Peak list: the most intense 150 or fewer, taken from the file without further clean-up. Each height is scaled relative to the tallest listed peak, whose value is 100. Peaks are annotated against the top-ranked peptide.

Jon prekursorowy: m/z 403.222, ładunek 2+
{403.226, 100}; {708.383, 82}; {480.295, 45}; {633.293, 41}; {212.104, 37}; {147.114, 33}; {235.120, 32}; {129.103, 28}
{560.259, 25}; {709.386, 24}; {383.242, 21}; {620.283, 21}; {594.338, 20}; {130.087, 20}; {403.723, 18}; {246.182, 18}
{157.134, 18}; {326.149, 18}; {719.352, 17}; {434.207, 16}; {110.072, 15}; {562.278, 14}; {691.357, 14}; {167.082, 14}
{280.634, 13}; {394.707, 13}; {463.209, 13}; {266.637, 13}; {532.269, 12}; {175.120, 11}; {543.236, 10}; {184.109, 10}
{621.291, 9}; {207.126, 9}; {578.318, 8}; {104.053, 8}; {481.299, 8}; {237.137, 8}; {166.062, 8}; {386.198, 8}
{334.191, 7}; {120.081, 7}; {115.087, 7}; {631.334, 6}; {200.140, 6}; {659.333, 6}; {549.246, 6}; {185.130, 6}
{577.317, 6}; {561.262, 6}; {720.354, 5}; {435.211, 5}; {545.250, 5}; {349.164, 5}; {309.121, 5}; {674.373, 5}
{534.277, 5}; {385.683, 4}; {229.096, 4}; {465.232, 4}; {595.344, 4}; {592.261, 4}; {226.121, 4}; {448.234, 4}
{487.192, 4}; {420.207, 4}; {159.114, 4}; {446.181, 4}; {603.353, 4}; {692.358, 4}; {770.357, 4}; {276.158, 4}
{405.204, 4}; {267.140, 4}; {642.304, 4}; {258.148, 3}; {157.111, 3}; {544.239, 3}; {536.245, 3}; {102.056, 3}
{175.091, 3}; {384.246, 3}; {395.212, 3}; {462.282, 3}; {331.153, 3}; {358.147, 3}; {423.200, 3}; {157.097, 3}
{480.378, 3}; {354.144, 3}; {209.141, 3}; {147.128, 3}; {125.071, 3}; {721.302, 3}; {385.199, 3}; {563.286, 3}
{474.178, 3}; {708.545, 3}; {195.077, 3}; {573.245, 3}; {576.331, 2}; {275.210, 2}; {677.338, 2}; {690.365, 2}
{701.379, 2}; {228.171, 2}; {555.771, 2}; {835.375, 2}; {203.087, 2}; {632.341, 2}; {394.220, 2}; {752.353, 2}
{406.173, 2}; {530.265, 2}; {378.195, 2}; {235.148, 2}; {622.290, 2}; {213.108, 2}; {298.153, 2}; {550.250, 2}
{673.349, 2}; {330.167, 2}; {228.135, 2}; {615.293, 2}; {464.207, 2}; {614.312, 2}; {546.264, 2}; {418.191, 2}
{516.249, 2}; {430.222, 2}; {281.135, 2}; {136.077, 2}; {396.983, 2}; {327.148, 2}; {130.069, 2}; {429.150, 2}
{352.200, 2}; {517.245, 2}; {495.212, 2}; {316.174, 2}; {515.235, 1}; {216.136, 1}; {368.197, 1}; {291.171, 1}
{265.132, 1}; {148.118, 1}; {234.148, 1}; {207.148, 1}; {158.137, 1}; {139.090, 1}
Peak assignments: [(147.11, "y(1) +K"), (246.18, "y(2) +V"), (383.24, "y(3) +H"), (480.30, "y(4) +P"), (594.34, "y(5) +N"), (708.38, "y(6) +N"), (212.10, "b(2) +PN"), (326.15, "b(3) +N"), (423.20, "b(4) +P"), (560.26, "b(5) +H"), (280.63, "b(5)++"), (659.33, "b(6) +V"), (330.17, "b(6)++"), (129.10, "y(1)-H2O"), (130.09, "y(1)-NH3"), (228.17, "y(2)-H2O"), (462.28, "y(4)-H2O"), (577.32, "y(5)-NH3"), (691.36, "y(6)-NH3"), (195.08, "b(2)-NH3"), (309.12, "b(3)-NH3"), (406.17, "b(4)-NH3"), (543.24, "b(5)-NH3"), (642.30, "b(6)-NH3"), (184.11, "a(2)"), (298.15, "a(3)"), (532.27, "a(5)"), (631.33, "a(6)"), (394.22, "p-H2O++"), (394.71, "p-NH3++"), (207.13, "internal PH-CO"), (209.14, "internal HV-CO"), (229.10, "internal NN"), (235.12, "internal PH"), (237.14, "internal HV"), (334.19, "internal PHV"), (349.16, "internal NPH"), (448.23, "internal NPHV"), (463.21, "internal NNPH"), (110.07, "imm. H"), (148.12, "y(1) iso1"), (213.11, "b(2) iso1"), (281.14, "b(5)++ iso1"), (384.25, "y(3) iso1"), (395.21, "p-NH3++ iso1"), (481.30, "y(4) iso1"), (544.24, "b(5)-NH3 iso1"), (561.26, "b(5) iso1"), (595.34, "y(5) iso1"), (632.34, "a(6) iso1"), (692.36, "y(6)-NH3 iso1"), (709.39, "y(6) iso1")]
Hits:
  PNNPHVK	99%
Formula: C35H56N12O10
Calculated mass: 804.4242 Da
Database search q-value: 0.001
Protein's organism: Acididesulfobacillus acetoxydans
Measured neutral mass: 804.429 Da
Termini: one end was not made by the enzyme

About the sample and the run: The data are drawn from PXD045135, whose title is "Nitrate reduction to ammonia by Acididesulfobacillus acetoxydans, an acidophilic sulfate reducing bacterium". Origin (species): Acididesulfobacillus acetoxydans. Recorded for this sample: strain: DSM 29876; material: cells; medium: anoxic basal medium with glycerol and yeast extract; time: mid-exponential phase; treatment: nitrate as electron acceptor (20 mM nitrate). Proteins were digested with trypsin. Recorded with HCD fragmentation (instrument: Orbitrap Exploris 480).